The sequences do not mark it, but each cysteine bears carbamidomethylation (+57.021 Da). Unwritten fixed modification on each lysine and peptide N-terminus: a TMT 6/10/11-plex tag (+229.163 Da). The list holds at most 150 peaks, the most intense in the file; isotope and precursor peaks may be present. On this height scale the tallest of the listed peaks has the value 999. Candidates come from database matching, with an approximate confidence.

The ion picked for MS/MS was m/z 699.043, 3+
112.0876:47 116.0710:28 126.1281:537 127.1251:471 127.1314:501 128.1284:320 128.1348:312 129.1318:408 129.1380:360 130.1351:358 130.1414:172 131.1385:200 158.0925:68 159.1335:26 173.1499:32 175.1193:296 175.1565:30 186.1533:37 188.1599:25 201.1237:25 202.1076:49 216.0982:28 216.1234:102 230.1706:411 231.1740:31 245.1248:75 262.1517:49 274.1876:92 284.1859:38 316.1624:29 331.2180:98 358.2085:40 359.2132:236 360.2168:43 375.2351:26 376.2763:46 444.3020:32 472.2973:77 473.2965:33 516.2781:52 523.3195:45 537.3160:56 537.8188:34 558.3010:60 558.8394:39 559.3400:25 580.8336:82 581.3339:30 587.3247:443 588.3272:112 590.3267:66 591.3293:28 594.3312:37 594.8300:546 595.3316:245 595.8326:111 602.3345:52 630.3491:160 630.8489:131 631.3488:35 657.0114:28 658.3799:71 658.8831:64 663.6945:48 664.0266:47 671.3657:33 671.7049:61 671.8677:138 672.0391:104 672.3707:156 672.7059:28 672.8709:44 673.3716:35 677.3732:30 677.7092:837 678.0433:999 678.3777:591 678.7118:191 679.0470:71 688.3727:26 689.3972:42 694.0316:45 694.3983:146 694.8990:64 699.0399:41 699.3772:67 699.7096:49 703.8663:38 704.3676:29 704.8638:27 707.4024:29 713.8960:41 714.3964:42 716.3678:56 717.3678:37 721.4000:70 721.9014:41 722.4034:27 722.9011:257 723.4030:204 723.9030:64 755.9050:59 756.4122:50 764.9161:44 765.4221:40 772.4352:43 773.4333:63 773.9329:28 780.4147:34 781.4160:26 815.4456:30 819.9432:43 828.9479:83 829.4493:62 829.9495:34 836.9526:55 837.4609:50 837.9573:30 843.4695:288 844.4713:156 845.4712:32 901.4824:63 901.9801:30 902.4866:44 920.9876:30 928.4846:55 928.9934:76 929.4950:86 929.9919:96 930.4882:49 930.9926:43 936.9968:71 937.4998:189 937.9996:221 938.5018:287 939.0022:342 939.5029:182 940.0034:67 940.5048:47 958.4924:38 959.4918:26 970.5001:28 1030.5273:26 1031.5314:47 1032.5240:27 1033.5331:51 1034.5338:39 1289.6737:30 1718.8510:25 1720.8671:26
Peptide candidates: {"Q[+0.9840]LDEKDAM[+15.9949]VSQLSR": "confident"}
Modified residues: deamidation on Q1 and oxidation on M8 | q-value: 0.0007 | Source protein: Myosin-4 (Myh4, Q5SX39) | Protein positions: 1294-1307 | Species: Mus musculus | Order not fixed by the main ion series: S10-Q11
Fragment matches:
imm(R-NH3) 112.0876
reporter ion 126.1281
reporter ion 127.1251
reporter ion 127.1314
reporter ion 128.1284
reporter ion 128.1348
reporter ion 129.1318
reporter ion 129.1380
reporter ion 130.1351
reporter ion 130.1414
reporter ion 131.1385
y1-NH3 158.0925
y1 175.1193
tag ion 230.1706
tag ion isotope 231.1740
y2-NH3 245.1248
y2 262.1517
a1 331.2180
y3-NH3 358.2085
b1 359.2132
b1 isotope 360.2168
y3 375.2351
a2 444.3020
b2 472.2973
b2 isotope 473.2965
b5++ 537.3160
b5++ isotope 537.8188
b3 587.3247
b3 isotope 588.3272
y5 590.3267
y5 isotope 591.3293
b6++ 594.8300
b6++ isotope 595.3316
b6++ 2nd isotope 595.8326
int(DEK) 602.3345
b7++ 630.3491
b7++ isotope 630.8489
b7++ 2nd isotope 631.3488
y6-NH3 672.3707
int(EKDA) 673.3716
parent-CH4SO+++ 677.7092
parent-CH4SO+++ isotope 678.0433
parent-CH4SO+++ 2nd isotope 678.3777
parent-CH4SO+++ 3rd isotope 678.7118
a4 688.3727
y6 689.3972
parent+++ 699.0399
parent+++ isotope 699.3772
parent+++ 2nd isotope 699.7096
b8++ 703.8663
b8++ isotope 704.3676
b8++ 2nd isotope 704.8638
b4 716.3678
int(DEKD) 717.3678
y7-CH4SO 772.4352
y8-CH4SO 843.4695
y8-CH4SO isotope 844.4713
y8-CH4SO 2nd isotope 845.4712
y9-CH4SO 958.4924
y9-CH4SO isotope 959.4918

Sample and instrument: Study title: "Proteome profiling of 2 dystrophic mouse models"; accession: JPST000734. Sample source (organism): Mus musculus. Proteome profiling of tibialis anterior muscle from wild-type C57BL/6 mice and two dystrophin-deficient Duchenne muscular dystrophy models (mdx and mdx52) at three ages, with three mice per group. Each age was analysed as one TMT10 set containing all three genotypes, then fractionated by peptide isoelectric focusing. Sample conditions: strain: C57BL/6 background; material: tibialis anterior muscle; health: mixed: healthy and Duchenne muscular dystrophy models; time: 16 weeks of age; multiplexed genotypes: wild type, mdx, mdx52 (3 mice each); fraction: IEF fraction 34. The proteins were cleaved with trypsin. Instrument: Q Exactive; fragmentation: HCD.